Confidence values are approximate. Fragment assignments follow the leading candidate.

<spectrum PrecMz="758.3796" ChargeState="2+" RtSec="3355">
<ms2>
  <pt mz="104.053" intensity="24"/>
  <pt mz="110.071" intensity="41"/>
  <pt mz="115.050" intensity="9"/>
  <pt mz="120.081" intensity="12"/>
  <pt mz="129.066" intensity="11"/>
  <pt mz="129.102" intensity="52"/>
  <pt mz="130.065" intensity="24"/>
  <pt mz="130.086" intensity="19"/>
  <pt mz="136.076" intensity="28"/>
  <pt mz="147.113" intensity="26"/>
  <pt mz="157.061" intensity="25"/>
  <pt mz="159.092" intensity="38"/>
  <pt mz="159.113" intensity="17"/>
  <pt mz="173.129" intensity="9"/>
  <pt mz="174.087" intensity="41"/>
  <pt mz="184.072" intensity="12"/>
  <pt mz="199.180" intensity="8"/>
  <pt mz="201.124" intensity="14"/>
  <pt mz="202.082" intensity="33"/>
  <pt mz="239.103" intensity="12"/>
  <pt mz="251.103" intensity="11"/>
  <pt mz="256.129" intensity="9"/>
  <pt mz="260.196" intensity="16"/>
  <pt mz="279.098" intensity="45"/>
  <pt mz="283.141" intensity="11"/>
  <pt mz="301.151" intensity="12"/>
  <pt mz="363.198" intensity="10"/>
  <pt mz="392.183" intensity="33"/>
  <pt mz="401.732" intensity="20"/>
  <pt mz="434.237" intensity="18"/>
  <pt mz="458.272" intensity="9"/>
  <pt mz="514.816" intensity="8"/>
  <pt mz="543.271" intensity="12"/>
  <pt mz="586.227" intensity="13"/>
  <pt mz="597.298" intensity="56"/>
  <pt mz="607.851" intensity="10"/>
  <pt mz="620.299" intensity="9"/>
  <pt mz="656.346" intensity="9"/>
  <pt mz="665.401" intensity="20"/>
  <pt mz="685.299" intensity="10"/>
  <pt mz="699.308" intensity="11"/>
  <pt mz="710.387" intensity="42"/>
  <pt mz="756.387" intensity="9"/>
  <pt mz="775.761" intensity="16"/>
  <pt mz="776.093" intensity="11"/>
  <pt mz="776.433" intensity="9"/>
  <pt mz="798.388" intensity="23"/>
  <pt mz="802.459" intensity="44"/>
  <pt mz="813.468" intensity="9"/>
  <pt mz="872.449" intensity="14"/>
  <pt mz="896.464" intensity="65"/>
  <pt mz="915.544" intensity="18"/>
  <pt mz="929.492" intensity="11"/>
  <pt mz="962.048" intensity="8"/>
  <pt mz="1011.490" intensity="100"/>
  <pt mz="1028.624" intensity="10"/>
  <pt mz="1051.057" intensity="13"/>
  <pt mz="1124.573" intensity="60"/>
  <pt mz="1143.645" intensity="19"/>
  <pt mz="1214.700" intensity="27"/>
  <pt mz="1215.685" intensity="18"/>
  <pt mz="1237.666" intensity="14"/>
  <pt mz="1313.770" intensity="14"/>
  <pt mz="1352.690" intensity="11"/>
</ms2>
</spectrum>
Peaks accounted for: Imm-Y (136.076); Imm-W (159.092); a_2 (251.103); b_2 (279.098); y_3 (363.198); b_3 (392.183); y_4 (434.237); y_5 (597.298); b_5 (620.299); y_6 (710.387); y_7 (896.464); y_8 (1011.490); y_9 (1124.573); y_10 (1237.666); y_11 (1352.690)
Rank 1: YDILDWLYASTR 99%
Precursor error: +2.7 ppm
Explained intensity: 39%
Backbone bonds with an ion: 9 of 11
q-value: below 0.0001
Measured neutral mass: 1514.745 Da
Residues the ladder does not order: S10-R12

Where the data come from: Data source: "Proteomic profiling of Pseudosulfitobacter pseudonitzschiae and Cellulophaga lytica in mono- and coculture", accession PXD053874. Organisms in this study: Cellulophaga lytica and Pseudosulfitobacter pseudonitzschiae. Sample details: material: cells from agar colonies; medium: RMAR agar (1.2% agar). enzyme=trypsin. Instrument used: Orbitrap Exploris 480. Fragmentation used: HCD.